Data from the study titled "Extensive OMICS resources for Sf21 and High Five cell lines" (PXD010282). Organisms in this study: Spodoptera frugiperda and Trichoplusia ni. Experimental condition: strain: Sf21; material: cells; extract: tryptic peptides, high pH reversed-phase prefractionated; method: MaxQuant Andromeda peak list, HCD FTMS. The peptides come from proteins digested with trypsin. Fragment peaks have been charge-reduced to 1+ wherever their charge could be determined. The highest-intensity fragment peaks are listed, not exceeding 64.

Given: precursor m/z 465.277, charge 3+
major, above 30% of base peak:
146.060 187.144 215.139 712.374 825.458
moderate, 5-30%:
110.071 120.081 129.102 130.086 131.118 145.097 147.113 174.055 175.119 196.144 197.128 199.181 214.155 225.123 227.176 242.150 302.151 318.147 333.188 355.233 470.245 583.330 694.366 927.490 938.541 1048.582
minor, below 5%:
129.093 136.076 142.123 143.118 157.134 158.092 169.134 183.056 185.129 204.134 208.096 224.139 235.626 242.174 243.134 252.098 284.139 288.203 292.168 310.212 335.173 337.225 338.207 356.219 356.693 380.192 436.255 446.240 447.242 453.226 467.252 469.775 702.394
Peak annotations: 175.119 (y1); 333.188 (y3); 470.245 (y4); 235.626 (y4++); 583.330 (y5); 292.168 (y5++); 712.374 (y6); 356.693 (y6++); 825.458 (y7); 938.541 (y8); 469.775 (y8++); 215.139 (b2); 158.092 (y1-NH3); 694.366 (y6-H2O); 1048.582 (y9-H2O); 197.128 (b2-H2O); 310.212 (b3-H2O); 187.144 (a2); 199.181 (int. LL-CO); 214.155 (int. LQ-CO); 225.123 (int. IE-H2O); 227.176 (int. LL); 242.150 (int. LQ); 243.134 (int. IE); 338.207 (int. LIE-H2O); 355.233 (int. LLQ); 356.219 (int. LIE); 380.192 (int. ELH); 110.071 (imm. H)
Match: TLLQLIELHASR
Confidence in the match: almost certain, 99%
Mods: none
Elemental formula: C62H108N18O18
Explained intensity: 65%
Precursor neutral mass: 1392.809 Da
Order not shown by the fragments: T1-L2, L3-Q4, A10-S11